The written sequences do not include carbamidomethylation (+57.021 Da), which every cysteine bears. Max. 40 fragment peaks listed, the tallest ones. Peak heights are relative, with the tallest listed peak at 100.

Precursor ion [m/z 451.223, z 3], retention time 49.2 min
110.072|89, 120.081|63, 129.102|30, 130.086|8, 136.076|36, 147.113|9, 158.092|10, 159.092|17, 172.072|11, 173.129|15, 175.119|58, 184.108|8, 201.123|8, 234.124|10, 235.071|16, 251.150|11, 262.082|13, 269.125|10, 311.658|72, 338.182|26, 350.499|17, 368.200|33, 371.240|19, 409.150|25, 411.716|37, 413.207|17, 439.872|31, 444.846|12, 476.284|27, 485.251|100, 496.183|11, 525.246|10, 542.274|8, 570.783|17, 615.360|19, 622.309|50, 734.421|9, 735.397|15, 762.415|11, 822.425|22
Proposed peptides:
1) NPGNFSLHFYR, probability 99%
Chemical formula: C63H86N18O16 | Bond coverage: 9 of 10 | Measured neutral mass: 1350.647 Da
Explained peaks:
- Imm-H, 110.072
- Imm-F, 120.081
- Imm-Y, 136.076
- y1-NH3, 158.092
- int. GN, 172.072
- int. SL-CO, 173.129
- y1, 175.119
- a2, 184.108
- int. SL, 201.123
- int. LH, 251.150
- b3, 269.125
- y4²⁺, 311.658
- y2, 338.182
- y5²⁺, 368.200
- y6²⁺, 411.716
- y10³⁺, 413.207
- y3, 485.251
- y8²⁺, 542.274
- y9²⁺, 570.783
- y4, 622.309
- y5, 735.397
- y6, 822.425

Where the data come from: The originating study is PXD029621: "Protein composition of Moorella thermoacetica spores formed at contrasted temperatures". This sample is of Moorella thermoacetica ATCC 39073 origin. Experimental condition: strain: ATCC 39073; material: spores; treatment: sporulation at 55 °C; medium: meat liver agar; extract: total spore protein extract. Digest: trypsin. Instrument = Exactive Plus; fragmentation = HCD.